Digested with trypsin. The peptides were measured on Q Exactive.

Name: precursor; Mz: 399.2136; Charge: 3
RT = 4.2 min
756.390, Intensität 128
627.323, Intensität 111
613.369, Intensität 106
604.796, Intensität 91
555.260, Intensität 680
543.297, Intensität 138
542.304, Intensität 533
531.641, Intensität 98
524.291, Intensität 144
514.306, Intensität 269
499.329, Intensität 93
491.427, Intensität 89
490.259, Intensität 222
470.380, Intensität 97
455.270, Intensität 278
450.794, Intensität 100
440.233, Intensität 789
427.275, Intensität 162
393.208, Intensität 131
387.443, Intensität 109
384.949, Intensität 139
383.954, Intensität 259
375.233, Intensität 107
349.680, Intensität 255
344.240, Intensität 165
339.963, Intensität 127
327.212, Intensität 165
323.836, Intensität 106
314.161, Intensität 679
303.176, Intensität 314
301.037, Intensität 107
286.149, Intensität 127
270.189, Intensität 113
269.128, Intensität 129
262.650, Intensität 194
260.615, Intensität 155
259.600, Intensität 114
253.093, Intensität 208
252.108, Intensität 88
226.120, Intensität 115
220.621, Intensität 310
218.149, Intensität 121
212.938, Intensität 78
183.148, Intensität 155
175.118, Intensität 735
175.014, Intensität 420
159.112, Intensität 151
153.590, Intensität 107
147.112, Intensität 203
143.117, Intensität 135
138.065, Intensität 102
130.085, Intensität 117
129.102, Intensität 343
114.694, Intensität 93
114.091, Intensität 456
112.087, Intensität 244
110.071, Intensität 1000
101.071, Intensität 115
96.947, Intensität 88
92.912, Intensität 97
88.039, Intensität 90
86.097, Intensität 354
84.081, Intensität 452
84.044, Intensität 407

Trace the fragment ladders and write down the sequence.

Since the precursor at m/z 399.2136 has charge 3+, its neutral mass is 1194.619 Da.

y-ion series, C-terminus onward, starting at 19.018 (water plus a proton):
y1 175.118: +156.100 = R
y2 303.176: +128.058 = Q
y3 440.233: +137.057 = H
y4 555.260: +115.027 = D
What remains between the final y ion and the whole peptide (MH+)? 640.37 = a stretch of undetermined residues

The b series goes from the N-terminus, and its starting value is a proton (1.007):
b2 270.189: +269.182 = a gap that fits L/I + R (order open)
b3 327.212: +57.023 = G
b4 455.270: +128.058 = Q
b5 542.304: +87.034 = S
b7 756.390: +214.086 = a gap that fits D + V (order open)
From the last b ion to the whole peptide (MH+, less water): 421.23 = a stretch of undetermined residues

b 542.304 plus y 555.260 differs from the neutral mass plus two protons by 99.07 = V

Together the steps give [269.182 Da]GQSVDHQR, with each open stretch written as its mass.

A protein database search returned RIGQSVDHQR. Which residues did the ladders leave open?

- RI: calculated 269.185, observed 269.182
Whole peptide: calculated 1194.622 Da, measured 1194.619.

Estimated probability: 99%
What each peak is:
imm Q-NH3 84.04
imm L/I 86.10
imm D 88.04
imm Q 101.07
imm H 110.07
imm R-NH3 112.09
y1+ 175.12
y3++ 220.62
internal-DH 253.09
b5-H2O++ 262.65
y4-H2O++ 269.13
b2+ 270.19
y2-NH3+ 286.15
y2+ 303.18
b3+ 327.21
prec-H2O+++ 393.21
a4+ 427.28
y3+ 440.23
b4+ 455.27
a5+ 514.31
b5-H2O+ 524.29
b5+ 542.30
y4+ 555.26
b7+ 756.39